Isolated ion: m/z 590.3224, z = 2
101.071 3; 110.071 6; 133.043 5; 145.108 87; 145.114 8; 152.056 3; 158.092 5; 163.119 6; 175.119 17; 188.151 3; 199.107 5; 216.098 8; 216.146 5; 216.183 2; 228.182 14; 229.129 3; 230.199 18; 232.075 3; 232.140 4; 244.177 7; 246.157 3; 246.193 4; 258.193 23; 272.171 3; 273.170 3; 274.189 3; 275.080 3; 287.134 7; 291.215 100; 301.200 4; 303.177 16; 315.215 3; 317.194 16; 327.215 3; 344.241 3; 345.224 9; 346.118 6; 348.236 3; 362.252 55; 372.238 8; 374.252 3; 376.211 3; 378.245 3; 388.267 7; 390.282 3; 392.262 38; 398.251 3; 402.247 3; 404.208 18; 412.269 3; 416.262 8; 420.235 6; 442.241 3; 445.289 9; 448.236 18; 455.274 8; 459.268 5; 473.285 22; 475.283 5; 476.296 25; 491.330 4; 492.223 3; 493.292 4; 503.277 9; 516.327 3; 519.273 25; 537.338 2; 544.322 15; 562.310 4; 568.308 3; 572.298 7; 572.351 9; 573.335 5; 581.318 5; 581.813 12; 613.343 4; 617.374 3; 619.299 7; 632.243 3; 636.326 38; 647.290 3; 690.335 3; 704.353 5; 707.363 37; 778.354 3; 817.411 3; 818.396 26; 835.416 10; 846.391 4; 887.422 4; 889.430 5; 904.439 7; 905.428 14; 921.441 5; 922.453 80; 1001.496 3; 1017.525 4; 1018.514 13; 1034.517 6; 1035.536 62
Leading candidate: [iTRAQ4plex]-ISQAC[Carbamidomethyl]NAK[iTRAQ4plex], near certain, 99%
Formula: C43[13C]6H86N14[15N]2O15S | Monoisotopic mass: 1178.6321 Da | Backbone bonds with an ion: 7 of 7 | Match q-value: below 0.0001 | From protein: Serine/threonine/tyrosine interacting-like 1 (Styxl1, Q9DAR2) | Stretches of unproven order: none
Explained peaks:
* 101.07 = Q immonium
* 133.04 = C(cam) immonium
* 145.11 = whole tag
* 216.10 = internal SQ
* 230.20 = a1
* 232.08 = internal AC[Carbamidomethyl]
* 258.19 = b1
* 274.19 = y1-NH3
* 275.08 = internal C[Carbamidomethyl]N
* 287.13 = internal SQA
* 291.22 = y1
* 327.22 = b2-H2O
* 344.24 = y2-H2O
* 345.22 = b2
* 346.12 = internal AC[Carbamidomethyl]N
* 362.25 = y2
* 445.29 = a3
* 455.27 = b3-H2O
* 459.27 = y3-NH3
* 473.29 = b3
* 476.30 = y3
* 516.33 = a4
* 544.32 = b4
* 581.32 = p-H2O++
* 581.81 = p-NH3++
* 619.30 = y4-NH3
* 636.33 = y4
* 690.34 = y5-NH3
* 704.35 = b5
* 707.36 = y5
* 818.40 = b6
* 835.42 = y6
* 889.43 = b7
* 904.44 = y7-H2O
* 905.43 = y7-NH3
* 922.45 = y7

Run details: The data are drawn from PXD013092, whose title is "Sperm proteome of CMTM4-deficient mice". Source species: Mus musculus. Sample conditions: material: sperm; itraq mix: Cmtm4 knockout and wild type. The enzyme used for digestion was trypsin. What were the spectra measured on? Q Exactive.